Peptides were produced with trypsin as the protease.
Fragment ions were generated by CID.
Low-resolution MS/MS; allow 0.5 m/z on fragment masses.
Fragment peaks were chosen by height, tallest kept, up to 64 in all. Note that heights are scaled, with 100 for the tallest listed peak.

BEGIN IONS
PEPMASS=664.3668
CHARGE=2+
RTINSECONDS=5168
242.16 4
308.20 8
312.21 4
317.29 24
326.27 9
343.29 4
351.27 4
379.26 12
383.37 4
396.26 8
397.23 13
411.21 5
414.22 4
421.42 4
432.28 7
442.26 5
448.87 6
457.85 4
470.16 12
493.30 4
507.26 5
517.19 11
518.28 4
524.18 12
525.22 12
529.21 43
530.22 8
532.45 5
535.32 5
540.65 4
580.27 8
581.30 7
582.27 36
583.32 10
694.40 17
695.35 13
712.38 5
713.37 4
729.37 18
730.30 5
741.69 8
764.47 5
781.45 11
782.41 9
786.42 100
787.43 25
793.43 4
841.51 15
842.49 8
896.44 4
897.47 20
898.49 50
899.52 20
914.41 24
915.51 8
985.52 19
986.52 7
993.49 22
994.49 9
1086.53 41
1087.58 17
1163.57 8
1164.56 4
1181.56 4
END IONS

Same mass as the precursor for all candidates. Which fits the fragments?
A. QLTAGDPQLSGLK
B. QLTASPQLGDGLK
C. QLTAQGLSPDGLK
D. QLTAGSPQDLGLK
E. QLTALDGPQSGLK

C - QLTAQGLSPDGLK. Matched b and y ion counts: 11 for A, 13 for B, 17 for C, 11 for D and 11 for E.

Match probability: 99%
Assignments: 317.29: y3+; 326.27: b3-NH3+; 343.29: b3+; 396.26: b4-H2O+; 397.23: b4-NH3+; 432.28: y4+; 457.85: y9++; 493.30: y10++; 524.18: b5-H2O+; 525.22: b5-NH3+; 529.21: y5+; 530.22: y5+ iso1; 582.27: b6-NH3+; 583.32: b6-NH3+ iso1; 694.40: b7-H2O+; 729.37: y7+; 730.30: y7+ iso1; 781.45: b8-H2O+; 786.42: y8+; 787.43: y8+ iso1; 897.47: y9-NH3+; 914.41: y9+; 915.51: y9+ iso1; 985.52: y10+; 986.52: y10+ iso1; 993.49: b10-H2O+; 1086.53: y11+; 1087.58: y11+ iso1; 1163.57: b12-H2O+; 1181.56: b12+